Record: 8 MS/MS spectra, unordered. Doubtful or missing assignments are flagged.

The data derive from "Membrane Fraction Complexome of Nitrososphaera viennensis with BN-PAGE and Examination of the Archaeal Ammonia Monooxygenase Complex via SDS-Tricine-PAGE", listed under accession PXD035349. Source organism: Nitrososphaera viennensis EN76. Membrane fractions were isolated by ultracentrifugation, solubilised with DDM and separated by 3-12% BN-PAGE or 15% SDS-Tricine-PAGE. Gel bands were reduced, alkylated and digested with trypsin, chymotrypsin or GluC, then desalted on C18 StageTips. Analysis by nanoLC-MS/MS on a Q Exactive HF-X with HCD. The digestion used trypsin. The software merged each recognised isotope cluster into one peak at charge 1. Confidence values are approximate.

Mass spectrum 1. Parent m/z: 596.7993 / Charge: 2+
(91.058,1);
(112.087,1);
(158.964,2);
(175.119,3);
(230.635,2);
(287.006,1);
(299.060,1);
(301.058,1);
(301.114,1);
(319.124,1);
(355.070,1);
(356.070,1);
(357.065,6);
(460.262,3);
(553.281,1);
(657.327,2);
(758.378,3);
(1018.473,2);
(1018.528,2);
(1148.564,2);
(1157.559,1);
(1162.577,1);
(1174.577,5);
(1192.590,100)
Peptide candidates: {"SSGSVTVDRER": "90%"}
Chemical formula: C46H81N17O20 | Theoretical neutral mass: 1191.5844 Da | Bonds covered: 5 of 10 | Order taken from the database: G3-S4, V5-D8, R9-E10
Assignments:
(91.058,1) none;
(112.087,1) imm. R-NH3;
(158.964,2) none;
(175.119,3) y1;
(230.635,2) none;
(287.006,1) none;
(299.060,1) none;
(301.058,1) none;
(301.114,1) b4-H2O;
(319.124,1) b4;
(355.070,1) none;
(356.070,1) none;
(357.065,6) none;
(460.262,3) y3;
(553.281,1) y10²⁺;
(657.327,2) y5-NH3;
(758.378,3) y6-NH3;
(1018.473,2) b10;
(1018.528,2) y9;
(1148.564,2) none;
(1157.559,1) none;
(1162.577,1) none;
(1174.577,5) none;
(1192.590,100) precursor

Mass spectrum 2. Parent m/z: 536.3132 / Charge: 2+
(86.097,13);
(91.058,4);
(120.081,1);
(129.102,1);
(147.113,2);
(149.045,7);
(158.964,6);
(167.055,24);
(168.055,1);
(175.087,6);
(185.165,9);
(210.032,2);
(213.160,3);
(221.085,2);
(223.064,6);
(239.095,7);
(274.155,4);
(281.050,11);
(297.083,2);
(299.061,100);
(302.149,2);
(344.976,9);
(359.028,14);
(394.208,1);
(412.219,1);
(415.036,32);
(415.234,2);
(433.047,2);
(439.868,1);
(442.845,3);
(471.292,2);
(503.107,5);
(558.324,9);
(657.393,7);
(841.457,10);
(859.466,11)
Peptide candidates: {"IVW(+15.99)VSGPAVK": "90%"}
Chemical formula: C51H82N12O13 | Theoretical neutral mass: 1070.6124 Da | Bonds covered: 5 of 9 | Order taken from the database: I1-V2, G6-V9
Assignments:
(86.097,13) imm. L/I;
(91.058,4) none;
(120.081,1) none;
(129.102,1) y1-H2O;
(147.113,2) y1;
(149.045,7) none;
(158.964,6) none;
(167.055,24) none;
(168.055,1) none;
(175.087,6) none;
(185.165,9) a2;
(210.032,2) none;
(213.160,3) b2;
(221.085,2) none;
(223.064,6) none;
(239.095,7) none;
(274.155,4) none;
(281.050,11) none;
(297.083,2) none;
(299.061,100) none;
(302.149,2) none;
(344.976,9) none;
(359.028,14) none;
(394.208,1) none;
(412.219,1) none;
(415.036,32) none;
(415.234,2) b3;
(433.047,2) none;
(439.868,1) none;
(442.845,3) none;
(471.292,2) y5;
(503.107,5) none;
(558.324,9) y6;
(657.393,7) y7;
(841.457,10) y8-H2O;
(859.466,11) y8

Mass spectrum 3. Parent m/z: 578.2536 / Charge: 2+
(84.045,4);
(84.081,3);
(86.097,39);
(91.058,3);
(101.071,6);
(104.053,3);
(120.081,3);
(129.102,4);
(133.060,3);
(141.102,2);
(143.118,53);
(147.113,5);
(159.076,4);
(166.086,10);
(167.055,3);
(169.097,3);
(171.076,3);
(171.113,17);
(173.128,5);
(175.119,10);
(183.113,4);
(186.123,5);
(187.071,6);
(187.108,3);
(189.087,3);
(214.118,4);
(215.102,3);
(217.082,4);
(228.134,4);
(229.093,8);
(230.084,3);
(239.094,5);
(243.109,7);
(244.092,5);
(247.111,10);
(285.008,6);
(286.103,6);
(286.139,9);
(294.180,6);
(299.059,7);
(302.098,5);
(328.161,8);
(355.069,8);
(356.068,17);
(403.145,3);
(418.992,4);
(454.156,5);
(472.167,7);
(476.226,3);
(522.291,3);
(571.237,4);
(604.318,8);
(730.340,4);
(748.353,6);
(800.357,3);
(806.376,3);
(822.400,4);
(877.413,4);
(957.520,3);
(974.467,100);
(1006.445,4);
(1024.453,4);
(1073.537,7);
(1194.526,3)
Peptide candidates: {"MSDGDQVEFK": "85%"}
Chemical formula: C48H74N12O19S | Theoretical neutral mass: 1154.4914 Da | Bonds covered: 5 of 9 | Order taken from the database: S2-D3, G4-Q6, V7-E8
Assignments:
(84.045,4) imm. E-H2O;
(84.081,3) imm. K-NH3;
(86.097,39) none;
(91.058,3) none;
(101.071,6) imm. Q;
(104.053,3) imm. M;
(120.081,3) imm. F;
(129.102,4) y1-H2O;
(133.060,3) none;
(141.102,2) none;
(143.118,53) none;
(147.113,5) y1;
(159.076,4) none;
(166.086,10) none;
(167.055,3) none;
(169.097,3) none;
(171.076,3) none;
(171.113,17) none;
(173.128,5) none;
(175.119,10) none;
(183.113,4) none;
(186.123,5) none;
(187.071,6) none;
(187.108,3) none;
(189.087,3) none;
(214.118,4) none;
(215.102,3) none;
(217.082,4) none;
(228.134,4) none;
(229.093,8) none;
(230.084,3) none;
(239.094,5) none;
(243.109,7) none;
(244.092,5) none;
(247.111,10) none;
(285.008,6) none;
(286.103,6) none;
(286.139,9) none;
(294.180,6) y2;
(299.059,7) none;
(302.098,5) none;
(328.161,8) none;
(355.069,8) none;
(356.068,17) none;
(403.145,3) none;
(418.992,4) none;
(454.156,5) none;
(472.167,7) none;
(476.226,3) none;
(522.291,3) y4;
(571.237,4) none;
(604.318,8) none;
(730.340,4) none;
(748.353,6) y6-NH3;
(800.357,3) none;
(806.376,3) none;
(822.400,4) y7;
(877.413,4) none;
(957.520,3) none;
(974.467,100) none;
(1006.445,4) y9-H2O;
(1024.453,4) y9;
(1073.537,7) none;
(1194.526,3) none

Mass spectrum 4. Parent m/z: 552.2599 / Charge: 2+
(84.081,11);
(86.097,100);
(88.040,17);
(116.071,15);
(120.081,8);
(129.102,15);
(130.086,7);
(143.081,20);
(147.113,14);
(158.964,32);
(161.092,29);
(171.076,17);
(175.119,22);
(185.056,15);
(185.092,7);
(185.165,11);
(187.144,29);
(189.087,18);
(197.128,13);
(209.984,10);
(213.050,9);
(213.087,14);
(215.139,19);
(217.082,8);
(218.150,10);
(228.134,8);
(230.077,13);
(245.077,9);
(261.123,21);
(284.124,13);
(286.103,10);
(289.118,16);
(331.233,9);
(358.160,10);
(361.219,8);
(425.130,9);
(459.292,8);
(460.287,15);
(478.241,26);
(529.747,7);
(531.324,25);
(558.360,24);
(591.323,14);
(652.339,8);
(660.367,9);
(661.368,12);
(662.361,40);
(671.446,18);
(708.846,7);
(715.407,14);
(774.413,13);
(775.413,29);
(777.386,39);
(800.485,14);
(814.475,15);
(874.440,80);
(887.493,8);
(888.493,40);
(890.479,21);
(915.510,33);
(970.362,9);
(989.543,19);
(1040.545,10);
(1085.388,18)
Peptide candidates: {"DNPDAITW(+15.99)R": "75%"}
Assignments:
(84.081,11) none;
(86.097,100) imm. L/I;
(88.040,17) a1;
(116.071,15) none;
(120.081,8) none;
(129.102,15) none;
(130.086,7) none;
(143.081,20) none;
(147.113,14) none;
(158.964,32) none;
(161.092,29) none;
(171.076,17) none;
(175.119,22) y1;
(185.056,15) none;
(185.092,7) none;
(185.165,11) none;
(187.144,29) none;
(189.087,18) none;
(197.128,13) none;
(209.984,10) none;
(213.050,9) b2-NH3;
(213.087,14) none;
(215.139,19) none;
(217.082,8) none;
(218.150,10) none;
(228.134,8) none;
(230.077,13) b2;
(245.077,9) none;
(261.123,21) none;
(284.124,13) int PDA;
(286.103,10) none;
(289.118,16) none;
(331.233,9) none;
(358.160,10) none;
(361.219,8) none;
(425.130,9) b4-NH3;
(459.292,8) none;
(460.287,15) none;
(478.241,26) y3;
(529.747,7) none;
(531.324,25) none;
(558.360,24) none;
(591.323,14) y4;
(652.339,8) none;
(660.367,9) none;
(661.368,12) none;
(662.361,40) y5;
(671.446,18) none;
(708.846,7) none;
(715.407,14) none;
(774.413,13) none;
(775.413,29) none;
(777.386,39) y6;
(800.485,14) none;
(814.475,15) none;
(874.440,80) y7;
(887.493,8) none;
(888.493,40) none;
(890.479,21) none;
(915.510,33) none;
(970.362,9) none;
(989.543,19) none;
(1040.545,10) none;
(1085.388,18) none

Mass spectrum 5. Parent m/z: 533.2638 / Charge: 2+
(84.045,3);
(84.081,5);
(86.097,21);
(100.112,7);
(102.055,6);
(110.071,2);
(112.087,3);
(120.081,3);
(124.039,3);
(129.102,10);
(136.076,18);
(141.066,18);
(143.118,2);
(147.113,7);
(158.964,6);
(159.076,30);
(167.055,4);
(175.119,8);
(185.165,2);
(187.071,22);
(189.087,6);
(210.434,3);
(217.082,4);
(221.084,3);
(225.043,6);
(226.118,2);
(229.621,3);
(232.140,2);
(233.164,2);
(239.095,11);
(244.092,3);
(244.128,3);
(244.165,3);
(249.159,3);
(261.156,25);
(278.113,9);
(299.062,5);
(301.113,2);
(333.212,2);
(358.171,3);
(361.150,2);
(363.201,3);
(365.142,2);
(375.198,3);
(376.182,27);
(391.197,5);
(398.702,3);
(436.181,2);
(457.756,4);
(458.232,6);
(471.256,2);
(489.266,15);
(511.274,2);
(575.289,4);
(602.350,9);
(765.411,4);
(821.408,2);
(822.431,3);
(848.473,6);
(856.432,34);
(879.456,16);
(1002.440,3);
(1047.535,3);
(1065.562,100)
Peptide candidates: {"GEGGYLIN(+0.98)NK": "98%"}
Chemical formula: C46H72N12O17 | Theoretical neutral mass: 1064.5138 Da | Bonds covered: 8 of 9 | Order taken from the database: G1-E2
Assignments:
(84.045,3) imm. E-H2O;
(84.081,5) imm. K-NH3;
(86.097,21) imm. L/I;
(100.112,7) none;
(102.055,6) imm. E;
(110.071,2) none;
(112.087,3) none;
(120.081,3) none;
(124.039,3) none;
(129.102,10) y1-H2O;
(136.076,18) imm. Y;
(141.066,18) none;
(143.118,2) none;
(147.113,7) y1;
(158.964,6) none;
(159.076,30) a2;
(167.055,4) none;
(175.119,8) none;
(185.165,2) none;
(187.071,22) b2;
(189.087,6) none;
(210.434,3) none;
(217.082,4) none;
(221.084,3) none;
(225.043,6) none;
(226.118,2) none;
(229.621,3) none;
(232.140,2) none;
(233.164,2) none;
(239.095,11) none;
(244.092,3) b3;
(244.128,3) y2-NH3;
(244.165,3) none;
(249.159,3) none;
(261.156,25) y2;
(278.113,9) int GGY;
(299.062,5) none;
(301.113,2) b4;
(333.212,2) none;
(358.171,3) y3-H2O;
(361.150,2) none;
(363.201,3) none;
(365.142,2) none;
(375.198,3) none;
(376.182,27) y3;
(391.197,5) int GGYL;
(398.702,3) none;
(436.181,2) none;
(457.756,4) none;
(458.232,6) none;
(471.256,2) y4-H2O;
(489.266,15) y4;
(511.274,2) none;
(575.289,4) none;
(602.350,9) y5;
(765.411,4) y6;
(821.408,2) none;
(822.431,3) y7;
(848.473,6) none;
(856.432,34) none;
(879.456,16) y8;
(1002.440,3) none;
(1047.535,3) none;
(1065.562,100) none

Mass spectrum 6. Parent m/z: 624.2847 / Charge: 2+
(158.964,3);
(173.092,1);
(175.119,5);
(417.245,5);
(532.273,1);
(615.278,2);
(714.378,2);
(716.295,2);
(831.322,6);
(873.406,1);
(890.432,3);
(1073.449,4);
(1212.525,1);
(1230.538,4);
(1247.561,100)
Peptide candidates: {"GGGGESRDDIER": "90%"}
Chemical formula: C47H78N18O22 | Theoretical neutral mass: 1246.5538 Da | Bonds covered: 4 of 11 | Order taken from the database: G1-E5, S6-D8, I10-E11
Assignments:
(158.964,3) none;
(173.092,1) none;
(175.119,5) y1;
(417.245,5) y3;
(532.273,1) y4;
(615.278,2) precursor-H2O²⁺;
(714.378,2) none;
(716.295,2) b8;
(831.322,6) b9;
(873.406,1) y7-NH3;
(890.432,3) y7;
(1073.449,4) b11;
(1212.525,1) none;
(1230.538,4) none;
(1247.561,100) precursor

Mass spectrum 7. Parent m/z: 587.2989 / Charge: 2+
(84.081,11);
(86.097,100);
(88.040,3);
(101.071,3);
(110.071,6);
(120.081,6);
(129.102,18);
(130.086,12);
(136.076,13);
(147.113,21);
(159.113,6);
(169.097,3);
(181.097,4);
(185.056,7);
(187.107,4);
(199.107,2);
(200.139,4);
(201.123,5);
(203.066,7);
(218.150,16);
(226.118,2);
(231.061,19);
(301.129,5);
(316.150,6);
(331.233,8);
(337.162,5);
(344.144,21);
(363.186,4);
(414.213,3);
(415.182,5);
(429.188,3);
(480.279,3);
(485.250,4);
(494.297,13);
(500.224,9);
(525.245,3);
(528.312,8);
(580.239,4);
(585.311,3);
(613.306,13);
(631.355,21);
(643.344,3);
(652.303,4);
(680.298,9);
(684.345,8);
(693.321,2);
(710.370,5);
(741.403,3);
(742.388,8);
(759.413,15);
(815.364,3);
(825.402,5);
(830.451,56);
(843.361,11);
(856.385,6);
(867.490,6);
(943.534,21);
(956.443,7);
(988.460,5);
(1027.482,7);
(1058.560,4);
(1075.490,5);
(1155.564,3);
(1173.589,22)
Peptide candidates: {"DDIAQHYLAK": "99%"}
Chemical formula: C52H80N14O17 | Theoretical neutral mass: 1172.5826 Da | Bonds covered: 9 of 9 | Order taken from the database: none
Assignments:
(84.081,11) imm. K-NH3;
(86.097,100) imm. L/I;
(88.040,3) a1;
(101.071,3) imm. Q;
(110.071,6) imm. H;
(120.081,6) none;
(129.102,18) y1-H2O;
(130.086,12) y1-NH3;
(136.076,13) imm. Y;
(147.113,21) y1;
(159.113,6) none;
(169.097,3) none;
(181.097,4) none;
(185.056,7) none;
(187.107,4) none;
(199.107,2) none;
(200.139,4) y2-H2O;
(201.123,5) y2-NH3;
(203.066,7) a2;
(218.150,16) y2;
(226.118,2) none;
(231.061,19) b2;
(301.129,5) int HY;
(316.150,6) a3;
(331.233,8) y3;
(337.162,5) int AQH;
(344.144,21) b3;
(363.186,4) none;
(414.213,3) int HYL;
(415.182,5) b4;
(429.188,3) int QHY;
(480.279,3) none;
(485.250,4) int HYLA;
(494.297,13) y4;
(500.224,9) int AQHY;
(525.245,3) none;
(528.312,8) none;
(580.239,4) none;
(585.311,3) none;
(613.306,13) none;
(631.355,21) y5;
(643.344,3) none;
(652.303,4) a6;
(680.298,9) b6;
(684.345,8) none;
(693.321,2) none;
(710.370,5) none;
(741.403,3) none;
(742.388,8) y6-NH3;
(759.413,15) y6;
(815.364,3) a7;
(825.402,5) none;
(830.451,56) y7;
(843.361,11) b7;
(856.385,6) none;
(867.490,6) none;
(943.534,21) y8;
(956.443,7) b8;
(988.460,5) none;
(1027.482,7) b9;
(1058.560,4) y9;
(1075.490,5) none;
(1155.564,3) none;
(1173.589,22) precursor

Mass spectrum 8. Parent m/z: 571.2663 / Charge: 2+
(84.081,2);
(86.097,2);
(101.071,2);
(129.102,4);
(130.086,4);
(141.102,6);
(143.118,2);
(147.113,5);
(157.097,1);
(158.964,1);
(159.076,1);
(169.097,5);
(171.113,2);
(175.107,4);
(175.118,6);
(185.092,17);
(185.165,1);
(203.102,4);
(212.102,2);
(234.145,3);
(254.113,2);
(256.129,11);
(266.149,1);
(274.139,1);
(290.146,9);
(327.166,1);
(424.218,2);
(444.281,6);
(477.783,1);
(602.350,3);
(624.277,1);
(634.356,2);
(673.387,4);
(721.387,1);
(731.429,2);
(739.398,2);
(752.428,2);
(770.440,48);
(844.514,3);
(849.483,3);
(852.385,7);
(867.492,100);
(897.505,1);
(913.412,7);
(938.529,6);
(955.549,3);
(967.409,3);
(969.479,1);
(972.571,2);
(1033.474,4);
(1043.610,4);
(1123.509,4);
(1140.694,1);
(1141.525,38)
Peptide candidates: not identified